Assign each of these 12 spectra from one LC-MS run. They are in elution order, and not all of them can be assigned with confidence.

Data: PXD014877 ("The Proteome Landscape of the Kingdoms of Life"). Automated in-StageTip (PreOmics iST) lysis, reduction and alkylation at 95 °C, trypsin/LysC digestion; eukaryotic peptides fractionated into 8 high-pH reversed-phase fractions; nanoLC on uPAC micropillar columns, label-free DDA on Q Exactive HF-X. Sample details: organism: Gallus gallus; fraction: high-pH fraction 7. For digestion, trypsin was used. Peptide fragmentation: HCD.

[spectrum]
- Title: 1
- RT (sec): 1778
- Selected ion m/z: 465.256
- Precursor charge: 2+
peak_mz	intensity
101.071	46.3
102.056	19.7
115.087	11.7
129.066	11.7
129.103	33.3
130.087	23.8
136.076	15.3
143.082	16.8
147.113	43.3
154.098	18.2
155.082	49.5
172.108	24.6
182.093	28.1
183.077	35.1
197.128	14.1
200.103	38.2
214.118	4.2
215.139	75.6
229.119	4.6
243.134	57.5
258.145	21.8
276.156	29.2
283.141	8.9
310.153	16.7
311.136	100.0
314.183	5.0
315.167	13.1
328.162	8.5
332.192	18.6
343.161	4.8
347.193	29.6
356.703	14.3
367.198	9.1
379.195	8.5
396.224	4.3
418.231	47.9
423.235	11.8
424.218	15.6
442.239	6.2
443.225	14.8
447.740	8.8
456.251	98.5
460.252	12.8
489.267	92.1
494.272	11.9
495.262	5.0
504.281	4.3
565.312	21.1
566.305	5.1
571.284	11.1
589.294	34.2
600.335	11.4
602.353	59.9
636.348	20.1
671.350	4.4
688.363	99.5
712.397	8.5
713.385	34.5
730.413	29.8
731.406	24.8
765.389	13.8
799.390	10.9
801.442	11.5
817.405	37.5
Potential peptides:
- QAQLAAAEK (secure)
Molecular formula: C39H68N12O14
Explained intensity: 63%
Precursor neutral mass: 928.497 Da
Termini: one end was not made by the enzyme
Order not fixed by the main ion series: none
Ion assignments: 101.071 = a1; 102.056 = immonium E; 115.087 = int(AA-CO); 129.103 = y1-H2O; 130.087 = y1-NH3; 143.082 = int(AA); 147.113 = y1; 172.108 = a2; 182.093 = b2-H2O; 183.077 = b2-NH3; 200.103 = b2; 214.118 = int(AAA); 258.145 = y2-H2O; 276.156 = y2; 310.153 = b3-H2O; 311.136 = b3-NH3; 328.162 = b3; 343.161 = int(AAAE); 347.193 = y3; 356.703 = y7-H2O^2+; 418.231 = y4; 423.235 = b4-H2O; 424.218 = b4-NH3; 456.251 = precursor-H2O^2+; 489.267 = y5; 494.272 = b5-H2O; 495.262 = b5-NH3; 565.312 = b6-H2O; 602.353 = y6; 636.348 = b7-H2O; 712.397 = y7-H2O; 713.385 = y7-NH3; 730.413 = y7; 765.389 = b8-H2O; 801.442 = y8

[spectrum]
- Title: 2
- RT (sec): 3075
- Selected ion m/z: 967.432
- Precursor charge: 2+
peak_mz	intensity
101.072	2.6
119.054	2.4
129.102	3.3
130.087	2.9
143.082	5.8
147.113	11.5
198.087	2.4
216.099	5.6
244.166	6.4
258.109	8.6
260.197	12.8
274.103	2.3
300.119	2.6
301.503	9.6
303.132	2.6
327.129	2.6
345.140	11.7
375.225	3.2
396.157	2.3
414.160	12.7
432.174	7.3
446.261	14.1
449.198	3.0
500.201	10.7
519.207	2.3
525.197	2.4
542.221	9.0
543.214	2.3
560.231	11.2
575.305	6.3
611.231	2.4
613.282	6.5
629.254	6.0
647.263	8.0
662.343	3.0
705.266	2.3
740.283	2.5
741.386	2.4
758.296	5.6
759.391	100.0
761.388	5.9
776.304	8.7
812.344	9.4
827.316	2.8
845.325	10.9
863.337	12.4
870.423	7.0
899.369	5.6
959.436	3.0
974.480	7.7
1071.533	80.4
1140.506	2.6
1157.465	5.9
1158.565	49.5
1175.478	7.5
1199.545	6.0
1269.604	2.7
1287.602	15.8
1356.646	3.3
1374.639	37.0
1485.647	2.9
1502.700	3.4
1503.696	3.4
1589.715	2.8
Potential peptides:
- AADSSQSESPSQPSEADIK (secure)
Molecular formula: C77H124N22O36
Explained intensity: 87%
Precursor neutral mass: 1932.849 Da
Termini: one end was not made by the enzyme
Order not fixed by the main ion series: S11-Q12
Ion assignments: 101.072 = immonium Q; 129.102 = y1-H2O; 130.087 = y1-NH3; 143.082 = b2; 147.113 = y1; 198.087 = int(SQ-H2O); 216.099 = int(SQ); 258.109 = b3; 260.197 = y2; 274.103 = int(ADS); 303.132 = int(SSQ); 327.129 = b4-H2O; 345.140 = b4; 375.225 = y3; 414.160 = b5-H2O; 432.174 = b5; 446.261 = y4; 500.201 = int(PSEAD); 542.221 = b6-H2O; 560.231 = b6; 575.305 = y5; 613.282 = int(PSEADI); 629.254 = b7-H2O; 647.263 = b7; 662.343 = y6; 741.386 = y7-H2O; 758.296 = b8-H2O; 759.391 = y7; 776.304 = b8; 845.325 = b9-H2O; 863.337 = b9; 870.423 = y8-NH3; 974.480 = y9; 1071.533 = y10; 1157.465 = b12-H2O; 1158.565 = y11; 1175.478 = b12; 1269.604 = y12-H2O; 1287.602 = y12; 1374.639 = y13; 1502.700 = y14; 1503.696 = y14 isotope; 1589.715 = y15

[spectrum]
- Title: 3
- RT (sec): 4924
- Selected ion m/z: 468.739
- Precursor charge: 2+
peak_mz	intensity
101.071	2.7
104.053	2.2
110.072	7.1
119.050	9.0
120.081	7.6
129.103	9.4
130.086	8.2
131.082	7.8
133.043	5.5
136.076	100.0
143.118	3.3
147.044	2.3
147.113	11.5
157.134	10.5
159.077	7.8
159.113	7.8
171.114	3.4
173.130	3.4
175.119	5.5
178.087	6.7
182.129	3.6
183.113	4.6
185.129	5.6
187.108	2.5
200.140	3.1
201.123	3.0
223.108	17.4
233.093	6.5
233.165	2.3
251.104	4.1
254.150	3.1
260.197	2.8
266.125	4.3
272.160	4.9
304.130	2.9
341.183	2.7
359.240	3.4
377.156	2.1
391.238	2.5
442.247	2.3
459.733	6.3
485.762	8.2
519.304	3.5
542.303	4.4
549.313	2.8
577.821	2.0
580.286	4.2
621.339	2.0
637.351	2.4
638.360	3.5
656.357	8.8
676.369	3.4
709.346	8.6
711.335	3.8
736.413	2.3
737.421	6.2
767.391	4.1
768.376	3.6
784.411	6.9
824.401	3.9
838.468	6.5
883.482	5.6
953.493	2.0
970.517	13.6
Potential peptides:
- QVC[Carbamidomethyl]W[Trp->Kynurenin]ALR (uncertain)
Precursor neutral mass: 935.463 Da
Ion assignments: 101.071 = a1; 133.043 = immonium C(cam); 175.119 = y1; 200.140 = a2; 359.240 = y3; 459.733 = precursor-H2O^2+; 549.313 = y4; 709.346 = y5

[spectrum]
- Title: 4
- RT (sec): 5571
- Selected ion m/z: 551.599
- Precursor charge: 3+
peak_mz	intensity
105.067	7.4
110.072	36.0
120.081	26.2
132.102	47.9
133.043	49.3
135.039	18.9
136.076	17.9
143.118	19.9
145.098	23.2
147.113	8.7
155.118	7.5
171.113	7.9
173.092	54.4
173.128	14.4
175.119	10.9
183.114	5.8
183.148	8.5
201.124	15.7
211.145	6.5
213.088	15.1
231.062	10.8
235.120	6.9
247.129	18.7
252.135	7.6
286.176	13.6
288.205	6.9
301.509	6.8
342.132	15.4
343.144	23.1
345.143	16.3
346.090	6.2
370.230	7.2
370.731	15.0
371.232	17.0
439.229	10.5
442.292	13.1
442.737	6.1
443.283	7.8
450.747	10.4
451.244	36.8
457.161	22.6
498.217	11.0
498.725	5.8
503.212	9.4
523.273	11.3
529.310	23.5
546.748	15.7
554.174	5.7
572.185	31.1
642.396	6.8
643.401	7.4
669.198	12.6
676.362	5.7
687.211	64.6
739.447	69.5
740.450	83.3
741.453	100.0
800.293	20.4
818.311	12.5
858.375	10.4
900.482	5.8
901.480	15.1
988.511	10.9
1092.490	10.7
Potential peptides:
- GLTAFAPHGDYQYGR (uncertain)
Precursor neutral mass: 1651.775 Da
Ion assignments: 110.072 = immonium H; 120.081 = immonium F; 136.076 = immonium Y; 143.118 = a2; 171.113 = b2; 175.119 = y1; 498.217 = y8^2+; 546.748 = y9^2+; 858.375 = y7; 1092.490 = y9

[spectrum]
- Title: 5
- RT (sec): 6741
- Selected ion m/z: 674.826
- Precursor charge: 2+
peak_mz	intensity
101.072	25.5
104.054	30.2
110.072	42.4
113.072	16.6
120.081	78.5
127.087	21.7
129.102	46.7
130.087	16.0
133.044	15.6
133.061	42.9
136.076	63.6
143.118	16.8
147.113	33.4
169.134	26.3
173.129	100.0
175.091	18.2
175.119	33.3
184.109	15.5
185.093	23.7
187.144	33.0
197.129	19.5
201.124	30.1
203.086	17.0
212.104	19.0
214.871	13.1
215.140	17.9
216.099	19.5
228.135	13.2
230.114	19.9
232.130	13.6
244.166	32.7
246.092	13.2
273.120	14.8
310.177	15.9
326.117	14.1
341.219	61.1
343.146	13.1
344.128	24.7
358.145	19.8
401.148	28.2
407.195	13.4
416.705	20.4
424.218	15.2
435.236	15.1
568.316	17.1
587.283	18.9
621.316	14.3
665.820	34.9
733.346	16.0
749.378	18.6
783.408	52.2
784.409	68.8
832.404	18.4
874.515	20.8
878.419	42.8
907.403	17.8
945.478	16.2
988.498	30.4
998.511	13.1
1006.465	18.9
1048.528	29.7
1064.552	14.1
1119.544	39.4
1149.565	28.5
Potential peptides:
- QTMGFPVYNYK as its M+1 isotope (secure)
Molecular formula: C63H90N14O17S
Explained intensity: 35%
Species: Gallus gallus
Precursor neutral mass: 1347.637 Da (M+1 peak)
Order not fixed by the main ion series: Q1-T2, M3-F5, P6-V7
Ion assignments: 101.072 = a1; 104.054 = immonium M; 120.081 = immonium F; 129.102 = y1-H2O; 130.087 = y1-NH3; 136.076 = immonium Y; 147.113 = y1; 212.104 = b2-H2O; 230.114 = b2; 310.177 = y2; 343.146 = b3-H2O; 344.128 = b3-NH3; 401.148 = b4-NH3; 407.195 = y3-NH3; 424.218 = y3; 587.283 = y4; 783.408 = y6; 784.409 = y6 isotope; 907.403 = b8-NH3

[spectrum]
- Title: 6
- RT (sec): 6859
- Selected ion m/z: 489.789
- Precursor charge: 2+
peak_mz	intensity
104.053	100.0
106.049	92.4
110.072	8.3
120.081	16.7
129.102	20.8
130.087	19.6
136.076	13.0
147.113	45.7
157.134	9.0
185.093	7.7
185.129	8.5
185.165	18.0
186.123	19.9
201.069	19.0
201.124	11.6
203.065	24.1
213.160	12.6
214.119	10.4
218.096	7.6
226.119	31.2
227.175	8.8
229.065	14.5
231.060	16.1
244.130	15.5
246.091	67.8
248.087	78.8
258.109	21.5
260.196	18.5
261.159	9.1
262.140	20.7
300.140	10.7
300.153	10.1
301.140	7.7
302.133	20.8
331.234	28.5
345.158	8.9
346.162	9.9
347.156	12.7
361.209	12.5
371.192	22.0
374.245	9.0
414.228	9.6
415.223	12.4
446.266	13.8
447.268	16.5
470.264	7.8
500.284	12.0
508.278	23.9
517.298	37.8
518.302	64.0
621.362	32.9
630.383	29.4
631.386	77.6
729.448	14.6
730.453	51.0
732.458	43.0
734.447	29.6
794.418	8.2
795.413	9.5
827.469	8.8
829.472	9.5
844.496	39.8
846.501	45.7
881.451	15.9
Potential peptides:
- GSVIIFVDK as its M+1 isotope (secure)
Molecular formula: C46H76N10O13
Explained intensity: 18%
Precursor neutral mass: 977.563 Da (M+1 peak)
Order not fixed by the main ion series: G1-V3
Ion assignments: 120.081 = immonium F; 129.102 = y1-H2O; 130.087 = y1-NH3; 147.113 = y1; 226.119 = b3-H2O; 244.130 = b3; 262.140 = y2; 361.209 = y3; 508.278 = y4; 621.362 = y5; 734.447 = y6

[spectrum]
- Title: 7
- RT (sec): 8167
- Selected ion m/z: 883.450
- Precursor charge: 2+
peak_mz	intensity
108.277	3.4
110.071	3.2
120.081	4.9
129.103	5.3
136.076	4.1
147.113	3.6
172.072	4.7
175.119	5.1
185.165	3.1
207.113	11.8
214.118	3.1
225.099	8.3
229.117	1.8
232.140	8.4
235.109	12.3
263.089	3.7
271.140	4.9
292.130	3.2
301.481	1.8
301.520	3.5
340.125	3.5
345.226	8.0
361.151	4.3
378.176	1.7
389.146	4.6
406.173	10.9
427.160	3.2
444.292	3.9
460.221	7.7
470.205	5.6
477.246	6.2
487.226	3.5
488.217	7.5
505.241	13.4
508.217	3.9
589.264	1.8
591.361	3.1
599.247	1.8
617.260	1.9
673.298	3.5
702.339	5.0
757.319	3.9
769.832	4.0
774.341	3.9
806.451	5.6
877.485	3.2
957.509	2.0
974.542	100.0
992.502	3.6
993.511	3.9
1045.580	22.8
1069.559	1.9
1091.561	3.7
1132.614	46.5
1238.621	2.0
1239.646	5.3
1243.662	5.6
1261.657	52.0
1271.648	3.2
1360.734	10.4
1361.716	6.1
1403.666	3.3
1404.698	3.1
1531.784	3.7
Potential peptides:
- SFGNVESAPASQFVLGR (secure)
Molecular formula: C78H120N22O25
Explained intensity: 75%
Species: Gallus gallus
Precursor neutral mass: 1764.885 Da
Termini: one end was not made by the enzyme
Order not fixed by the main ion series: S1-F2, S11-Q12
Ion assignments: 120.081 = immonium F; 172.072 = int(GN); 175.119 = y1; 207.113 = a2; 214.118 = int(NV); 229.117 = int(VE); 232.140 = y2; 235.109 = b2; 271.140 = int(GNV); 292.130 = b3; 345.226 = y3; 378.176 = a4; 389.146 = b4-NH3; 406.173 = b4; 444.292 = y4; 477.246 = a5; 487.226 = b5-H2O; 488.217 = b5-NH3; 505.241 = b5; 591.361 = y5; 617.260 = b6-NH3; 774.341 = b8-H2O; 806.451 = y7; 877.485 = y8; 957.509 = y9-NH3; 974.542 = y9; 1045.580 = y10; 1132.614 = y11; 1261.657 = y12; 1360.734 = y13; 1403.666 = b14-H2O; 1531.784 = y15

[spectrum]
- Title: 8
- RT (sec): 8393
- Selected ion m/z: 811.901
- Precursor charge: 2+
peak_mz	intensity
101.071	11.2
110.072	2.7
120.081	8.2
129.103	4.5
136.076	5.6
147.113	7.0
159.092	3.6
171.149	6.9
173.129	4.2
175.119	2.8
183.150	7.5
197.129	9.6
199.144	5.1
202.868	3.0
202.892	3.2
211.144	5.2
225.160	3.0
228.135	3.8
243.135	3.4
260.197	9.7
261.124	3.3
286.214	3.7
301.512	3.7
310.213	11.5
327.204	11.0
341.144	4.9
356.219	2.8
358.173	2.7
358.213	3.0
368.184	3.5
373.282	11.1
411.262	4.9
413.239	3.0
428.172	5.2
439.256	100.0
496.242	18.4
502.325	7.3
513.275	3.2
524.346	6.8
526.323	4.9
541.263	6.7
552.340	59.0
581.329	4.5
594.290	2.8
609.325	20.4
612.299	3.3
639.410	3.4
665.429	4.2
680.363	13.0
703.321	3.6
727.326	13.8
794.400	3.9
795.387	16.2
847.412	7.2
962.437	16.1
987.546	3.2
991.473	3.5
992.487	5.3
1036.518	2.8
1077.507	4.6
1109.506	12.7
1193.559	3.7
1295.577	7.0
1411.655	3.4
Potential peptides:
- VVQWFDGLENVC[Carbamidomethyl]R as its M+1 isotope (favoured)
Precursor neutral mass: 1621.787 Da (M+1 peak)
Ion assignments: 101.071 = immonium Q; 120.081 = immonium F; 159.092 = immonium W; 171.149 = a2; 175.119 = y1; 199.144 = b2; 327.204 = b3; 703.321 = y11-H2O^2+; 847.412 = y7; 962.437 = y8; 1109.506 = y9; 1295.577 = y10

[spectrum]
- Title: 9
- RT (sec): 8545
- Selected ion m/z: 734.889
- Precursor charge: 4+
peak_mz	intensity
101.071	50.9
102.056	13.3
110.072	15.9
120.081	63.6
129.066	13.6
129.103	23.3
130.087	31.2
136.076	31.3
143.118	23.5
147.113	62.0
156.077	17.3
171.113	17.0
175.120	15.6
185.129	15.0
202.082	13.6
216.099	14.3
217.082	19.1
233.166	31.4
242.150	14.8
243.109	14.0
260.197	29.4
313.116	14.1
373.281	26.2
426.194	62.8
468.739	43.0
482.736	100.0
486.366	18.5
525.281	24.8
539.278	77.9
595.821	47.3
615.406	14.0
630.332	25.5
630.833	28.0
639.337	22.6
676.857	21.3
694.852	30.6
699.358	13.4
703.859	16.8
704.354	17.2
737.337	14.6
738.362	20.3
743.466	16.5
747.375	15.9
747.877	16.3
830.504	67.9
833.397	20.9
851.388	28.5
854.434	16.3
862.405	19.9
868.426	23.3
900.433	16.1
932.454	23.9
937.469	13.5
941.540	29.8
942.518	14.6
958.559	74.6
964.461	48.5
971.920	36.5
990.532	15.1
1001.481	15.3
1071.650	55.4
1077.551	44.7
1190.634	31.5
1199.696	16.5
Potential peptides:
- AVEHHYNILLSESNQQLQSQELLIK as its M+2 isotope (secure)
Molecular formula: C129H208N36O42
Explained intensity: 75%
Species: Gallus gallus
Precursor neutral mass: 2935.527 Da (M+2 peak)
Order not fixed by the main ion series: A1-V2, E3-Y6, N14-Q15
Ion assignments: 101.071 = immonium Q; 102.056 = immonium E; 110.072 = immonium H; 129.103 = y1-H2O; 130.087 = y1-NH3; 136.076 = immonium Y; 143.118 = a2; 147.113 = y1; 171.113 = b2; 202.082 = int(SN); 216.099 = int(QS); 217.082 = int(SE); 242.150 = int(QL); 243.109 = int(NQ); 260.197 = y2; 373.281 = y3; 426.194 = b7^2+; 482.736 = b8^2+; 486.366 = y4; 539.278 = b9^2+; 595.821 = b10^2+; 615.406 = y5; 630.332 = b11-H2O^2+; 630.833 = b11-H2O^2+ isotope; 639.337 = b11^2+; 694.852 = b12-H2O^2+; 703.859 = b12^2+; 737.337 = b6; 738.362 = b13-H2O^2+; 743.466 = y6; 747.375 = b13^2+; 747.877 = b13^2+ isotope; 830.504 = y7; 851.388 = b7; 868.426 = b15^2+; 932.454 = b16^2+; 941.540 = y8-NH3; 958.559 = y8; 964.461 = b8; 1071.650 = y9; 1077.551 = b9; 1190.634 = b10; 1199.696 = y10

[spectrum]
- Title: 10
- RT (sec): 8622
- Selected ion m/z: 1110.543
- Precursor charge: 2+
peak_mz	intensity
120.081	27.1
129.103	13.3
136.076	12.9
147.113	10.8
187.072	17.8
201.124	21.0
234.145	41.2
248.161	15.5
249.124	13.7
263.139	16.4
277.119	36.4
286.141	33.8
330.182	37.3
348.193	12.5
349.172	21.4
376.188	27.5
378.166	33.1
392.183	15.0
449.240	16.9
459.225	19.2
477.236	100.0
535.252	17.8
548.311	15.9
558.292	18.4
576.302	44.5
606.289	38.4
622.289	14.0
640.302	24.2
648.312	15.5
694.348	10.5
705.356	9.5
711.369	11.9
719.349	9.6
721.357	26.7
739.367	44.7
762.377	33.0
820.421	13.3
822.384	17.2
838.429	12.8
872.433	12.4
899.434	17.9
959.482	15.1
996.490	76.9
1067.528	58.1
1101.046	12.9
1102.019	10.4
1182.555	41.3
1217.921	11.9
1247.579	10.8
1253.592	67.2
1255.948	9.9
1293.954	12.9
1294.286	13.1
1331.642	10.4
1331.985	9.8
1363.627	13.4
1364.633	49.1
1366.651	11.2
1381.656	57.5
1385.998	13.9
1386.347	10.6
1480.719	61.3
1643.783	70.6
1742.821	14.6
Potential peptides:
- VTFEVYVQADAPHGVAWDSK as its M+1 isotope (secure)
Molecular formula: C102H147N25O31
Explained intensity: 80%
Precursor neutral mass: 2219.071 Da (M+1 peak)
Order not fixed by the main ion series: V1-T2
Ion assignments: 120.081 = immonium F; 129.103 = y1-H2O; 136.076 = immonium Y; 147.113 = y1; 187.072 = int(AD); 201.124 = b2; 234.145 = y2; 249.124 = int(TF); 263.139 = int(VY); 277.119 = int(FE); 330.182 = b3-H2O; 348.193 = b3; 349.172 = y3; 376.188 = int(FEV); 378.166 = int(TFE); 392.183 = int(EVY); 449.240 = a4; 459.225 = b4-H2O; 477.236 = b4; 535.252 = y4; 548.311 = a5; 558.292 = b5-H2O; 576.302 = b5; 606.289 = y5; 705.356 = y6; 711.369 = a6; 721.357 = b6-H2O; 739.367 = b6; 762.377 = y7; 820.421 = b7-H2O; 838.429 = b7; 899.434 = y8; 996.490 = y9; 1067.528 = y10; 1101.046 = precursor-H2O^2+; 1182.555 = y11; 1253.592 = y12; 1364.633 = y13-NH3; 1381.656 = y13; 1480.719 = y14; 1643.783 = y15

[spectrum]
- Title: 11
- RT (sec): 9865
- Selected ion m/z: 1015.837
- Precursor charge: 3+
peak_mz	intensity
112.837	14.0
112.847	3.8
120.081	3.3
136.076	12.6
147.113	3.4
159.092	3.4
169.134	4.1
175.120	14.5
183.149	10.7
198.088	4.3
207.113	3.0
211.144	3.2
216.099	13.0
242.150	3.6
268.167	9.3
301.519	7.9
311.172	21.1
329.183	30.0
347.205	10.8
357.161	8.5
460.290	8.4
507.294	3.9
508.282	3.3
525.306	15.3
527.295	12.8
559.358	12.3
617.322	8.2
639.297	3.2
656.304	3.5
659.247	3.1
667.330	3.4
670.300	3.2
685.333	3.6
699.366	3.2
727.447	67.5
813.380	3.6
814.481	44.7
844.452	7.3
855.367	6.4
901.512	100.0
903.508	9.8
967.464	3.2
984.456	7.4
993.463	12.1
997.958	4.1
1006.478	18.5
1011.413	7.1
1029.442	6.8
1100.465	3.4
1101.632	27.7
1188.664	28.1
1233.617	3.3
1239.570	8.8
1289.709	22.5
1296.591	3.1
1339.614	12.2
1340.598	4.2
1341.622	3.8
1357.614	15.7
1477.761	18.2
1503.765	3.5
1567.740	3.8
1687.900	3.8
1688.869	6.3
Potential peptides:
- QSIPVC[Carbamidomethyl]GPQTDSSPIGMTSSISSPGLLTAR as its M+1 isotope (secure)
Molecular formula: C127H214N36O46S2
Explained intensity: 71%
Species: Gallus gallus
Precursor neutral mass: 3044.489 Da (M+1 peak)
Order not fixed by the main ion series: Q1-S2, P4-V5, G7-Q9, T10-S13, P14-I15, G16-M17, S20-I21, P24-L26, T28-A29
Ion assignments: 175.120 = y1; 183.149 = int(IP-CO); 198.088 = b2-H2O; 211.144 = int(IP); 216.099 = b2; 268.167 = int(PIG); 311.172 = b3-H2O; 329.183 = b3; 347.205 = y3; 357.161 = int(PVC[Carbamidomethyl]); 460.290 = y4; 507.294 = b5-H2O; 508.282 = b5-NH3; 525.306 = b5; 639.297 = int(PVC[Carbamidomethyl]GPQ); 667.330 = b6-H2O; 685.333 = b6; 727.447 = y7; 814.481 = y8; 844.452 = y17^2+; 901.512 = y9; 967.464 = b9; 1101.632 = y11; 1188.664 = y12; 1289.709 = y13; 1339.614 = b13-H2O; 1340.598 = b13-NH3; 1357.614 = b13; 1477.761 = y15; 1567.740 = b15; 1687.900 = y17

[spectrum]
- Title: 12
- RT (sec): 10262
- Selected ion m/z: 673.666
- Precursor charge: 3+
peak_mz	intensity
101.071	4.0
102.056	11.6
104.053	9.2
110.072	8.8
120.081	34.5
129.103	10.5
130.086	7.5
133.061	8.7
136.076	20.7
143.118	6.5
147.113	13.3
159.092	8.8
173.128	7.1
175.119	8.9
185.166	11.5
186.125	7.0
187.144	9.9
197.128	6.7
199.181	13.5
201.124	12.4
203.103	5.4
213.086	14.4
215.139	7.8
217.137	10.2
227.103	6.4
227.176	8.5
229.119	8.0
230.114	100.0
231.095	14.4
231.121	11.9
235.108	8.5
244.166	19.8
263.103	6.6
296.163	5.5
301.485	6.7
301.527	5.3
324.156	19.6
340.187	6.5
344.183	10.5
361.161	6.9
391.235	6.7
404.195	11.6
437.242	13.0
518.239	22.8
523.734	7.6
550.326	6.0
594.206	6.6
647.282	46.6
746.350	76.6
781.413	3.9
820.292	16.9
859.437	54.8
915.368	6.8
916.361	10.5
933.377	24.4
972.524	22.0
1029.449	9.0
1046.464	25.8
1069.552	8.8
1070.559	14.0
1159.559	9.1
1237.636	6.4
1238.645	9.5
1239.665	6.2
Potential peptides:
- GMGM[Oxidation]NSPELLLLVENC[Carbamidomethyl]PK as its M+1 isotope (uncertain)
- GM[Oxidation]GMNSPELLLLVENC[Carbamidomethyl]PK as its M+1 isotope (uncertain)
These differ only in where the modification sits.
Precursor neutral mass: 2017.976 Da (M+1 peak)
Ion assignments, taking the likeliest candidate: 102.056 = immonium E; 104.053 = immonium M; 129.103 = y1-H2O; 130.086 = y1-NH3; 147.113 = y1; 199.181 = int(LL-CO); 201.124 = int(VE-CO); 227.103 = int(PE); 227.176 = int(LL); 229.119 = int(VE); 244.166 = y2; 340.187 = int(PEL); 404.195 = y3; 518.239 = y4; 594.206 = b6; 647.282 = y5; 746.350 = y6; 820.292 = b8; 859.437 = y7; 915.368 = b9-H2O; 916.361 = b9-NH3; 933.377 = b9; 972.524 = y8; 1029.449 = b10-NH3; 1046.464 = b10; 1159.559 = b11